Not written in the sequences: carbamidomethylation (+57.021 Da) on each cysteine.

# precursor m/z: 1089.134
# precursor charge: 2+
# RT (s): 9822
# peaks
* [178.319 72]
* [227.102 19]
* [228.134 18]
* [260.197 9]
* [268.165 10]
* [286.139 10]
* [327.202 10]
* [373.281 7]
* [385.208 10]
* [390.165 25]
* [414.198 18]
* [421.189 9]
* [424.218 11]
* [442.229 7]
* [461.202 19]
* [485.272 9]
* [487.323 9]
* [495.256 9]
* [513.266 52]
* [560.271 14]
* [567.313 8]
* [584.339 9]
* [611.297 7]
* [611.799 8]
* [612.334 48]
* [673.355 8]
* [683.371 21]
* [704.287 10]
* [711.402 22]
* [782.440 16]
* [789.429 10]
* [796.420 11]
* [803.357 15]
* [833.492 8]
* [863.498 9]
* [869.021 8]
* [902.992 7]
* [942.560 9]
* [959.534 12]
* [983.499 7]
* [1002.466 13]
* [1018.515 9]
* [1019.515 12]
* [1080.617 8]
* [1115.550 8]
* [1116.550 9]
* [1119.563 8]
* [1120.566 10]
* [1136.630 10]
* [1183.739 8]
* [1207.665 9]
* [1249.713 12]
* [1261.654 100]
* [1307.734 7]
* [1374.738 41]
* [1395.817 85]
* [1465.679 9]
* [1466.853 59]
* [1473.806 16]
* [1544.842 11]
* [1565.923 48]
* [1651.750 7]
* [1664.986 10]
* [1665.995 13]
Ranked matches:
#1 VGAVDAVVAPDKLAEAALNLIK - 99%
Molecular formula: C98H169N25O30
Explained intensity: 48%
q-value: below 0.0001
Observed mass: 2176.253 Da
Stretches of unproven order: V1-A3, P10-D11, K12-L13, A14-A17, I21-K22
Peak assignments: 228.134 = b(3), 260.197 = y(2), 268.165 = int(VAP), 286.139 = int(AVD), 327.202 = b(4), 373.281 = y(3), 385.208 = int(VDAV), 424.218 = b(5)-H2O, 442.229 = b(5), 485.272 = a(6), 487.323 = y(4), 495.256 = b(6)-H2O, 513.266 = b(6), 584.339 = a(7), 612.334 = b(7), 711.402 = b(8), 782.440 = b(9), 789.429 = b(17)++, 902.992 = b(19)++, 942.560 = y(9), 959.534 = b(20)++, 1080.617 = prec-NH3++, 1183.739 = y(11), 1395.817 = y(13), 1466.853 = y(14), 1565.923 = y(15), 1664.986 = y(16), 1665.995 = y(16) M+1

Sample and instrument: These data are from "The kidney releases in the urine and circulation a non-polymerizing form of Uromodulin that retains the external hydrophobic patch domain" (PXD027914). Sample details: organism: Homo sapiens; method: Orbitrap Fusion Lumos, trypsin digest, EThcD. The digesting enzyme was trypsin. Dissociation method: HCD.